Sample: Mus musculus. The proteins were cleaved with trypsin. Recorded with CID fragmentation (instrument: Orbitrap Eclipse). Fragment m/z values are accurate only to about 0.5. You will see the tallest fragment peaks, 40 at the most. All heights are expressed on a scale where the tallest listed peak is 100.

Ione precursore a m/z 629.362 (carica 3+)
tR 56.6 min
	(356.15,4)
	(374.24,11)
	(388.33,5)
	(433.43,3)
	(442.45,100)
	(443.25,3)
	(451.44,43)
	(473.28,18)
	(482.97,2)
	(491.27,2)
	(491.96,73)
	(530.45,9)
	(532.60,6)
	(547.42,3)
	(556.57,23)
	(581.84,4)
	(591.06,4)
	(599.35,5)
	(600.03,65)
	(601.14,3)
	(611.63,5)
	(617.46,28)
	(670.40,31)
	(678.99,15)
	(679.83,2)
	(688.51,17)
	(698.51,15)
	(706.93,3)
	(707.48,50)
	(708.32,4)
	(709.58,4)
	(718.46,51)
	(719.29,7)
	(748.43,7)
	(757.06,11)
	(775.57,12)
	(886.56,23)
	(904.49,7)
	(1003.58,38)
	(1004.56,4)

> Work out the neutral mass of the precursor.
M = (m/z − 1.00728) × 3 = 1885.064 Da.

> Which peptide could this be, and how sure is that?
(ac)-TTEVGSASEVK(tmtpro)K(tmtpro)
Certainty: 99%

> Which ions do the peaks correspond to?
y2(2+) at 442.45, y3(2+) at 491.96, y5(2+) at 600.03, b11(2+) at 718.46, y8(2+) at 707.48, y1 at 451.44, b10 at 1003.58, b6 at 617.46, y4(2+) at 556.57, b9-18 at 886.56, b4 at 473.28, b7 at 688.51, y8-18(2+) at 698.51, y7(2+) at 678.99, b8 at 775.57, b3 at 374.24, y9(2+) at 757.06, b5 at 530.45, b9 at 904.49, b8(2+) at 388.33, b6-18 at 599.35, b11-18(2+) at 709.58, b10 iso1 at 1004.56, y1-18 at 433.43

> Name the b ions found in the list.
b3, b4, b5, b6, b7, b8, b9, b10 and b11.

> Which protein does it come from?
Band 4.1-like protein 2 (Epb41l2, O70318), residues 2 to 13.

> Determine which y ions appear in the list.
y1, y2, y3, y4, y5, y7, y8 and y9.

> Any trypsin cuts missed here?
The count is 1, after K11.